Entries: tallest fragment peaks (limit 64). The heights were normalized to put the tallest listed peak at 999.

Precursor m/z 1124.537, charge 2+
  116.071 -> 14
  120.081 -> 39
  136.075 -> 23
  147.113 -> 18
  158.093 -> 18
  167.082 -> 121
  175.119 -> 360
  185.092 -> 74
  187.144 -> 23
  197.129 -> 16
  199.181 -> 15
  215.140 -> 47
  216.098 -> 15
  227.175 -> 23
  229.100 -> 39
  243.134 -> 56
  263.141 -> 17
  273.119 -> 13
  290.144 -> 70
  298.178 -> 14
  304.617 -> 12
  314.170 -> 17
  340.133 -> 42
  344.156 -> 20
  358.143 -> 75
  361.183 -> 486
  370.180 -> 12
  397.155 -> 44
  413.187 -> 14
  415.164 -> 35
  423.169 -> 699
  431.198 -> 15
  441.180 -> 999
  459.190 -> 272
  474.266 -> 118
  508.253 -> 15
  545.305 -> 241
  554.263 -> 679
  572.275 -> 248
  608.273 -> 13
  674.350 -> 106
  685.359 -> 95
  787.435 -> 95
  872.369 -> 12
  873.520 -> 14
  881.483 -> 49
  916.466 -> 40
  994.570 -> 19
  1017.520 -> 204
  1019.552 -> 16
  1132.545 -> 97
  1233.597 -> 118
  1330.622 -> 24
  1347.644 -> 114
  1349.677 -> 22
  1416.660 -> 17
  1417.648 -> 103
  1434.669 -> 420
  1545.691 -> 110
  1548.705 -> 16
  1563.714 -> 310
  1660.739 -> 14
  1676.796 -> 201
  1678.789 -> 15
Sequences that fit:
* C[Pyro-carbamidomethyl]ITTLLESNTDTEIEAIADR, probability 70%
* something else, probability 30%
Peak identities:
| m/z | ion |
|---|---|
| 441.18 | b4-H2O+ |
| 554.26 | b5-H2O+ |
| 361.18 | y3+ |
| 1434.67 | y13+ |
| 175.12 | y1+ |
| 1563.71 | y14+ |
| 459.19 | b4+ |
| 572.28 | b5+ |
| 545.31 | y5+ |
| 1017.52 | y9+ |
| 1676.80 | y15+ |
| 474.27 | y4+ |
| 1233.60 | y11+ |
| 1347.64 | y12+ |
| 1545.69 | y14-H2O+ |
| 674.35 | y6+ |
| 1417.65 | y13-NH3+ |
| 1132.55 | y10+ |
| 685.36 | b6+ |
| 787.44 | y7+ |
| 358.14 | b3+ |
| 290.14 | y2+ |
| 243.13 | internal LE |
| 215.14 | internal IT |
| 340.13 | b3-H2O+ |
| 916.47 | y8+ |
| 229.10 | a2+ |
| 1330.62 | y12-NH3+ |
| 227.18 | internal LL |
| 187.14 | internal IT-CO |
| 344.16 | y3-NH3+ |
| 158.09 | y1-NH3+ |
| 1416.66 | y13-H2O+ |
| 314.17 | internal IEA |
| 197.13 | internal IT-H2O |
| 431.20 | a4+ |
| 199.18 | internal LL-CO |
| 216.10 | internal NT |
| 273.12 | y2-NH3+ |

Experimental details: Species in the dataset: Spodoptera frugiperda and Trichoplusia ni. Sample conditions: strain: Sf21; material: cells; extract: tryptic peptides, high pH reversed-phase prefractionated; method: MaxQuant Andromeda peak list, HCD FTMS. Enzyme: trypsin. The software merged each recognised isotope cluster into one peak at charge 1.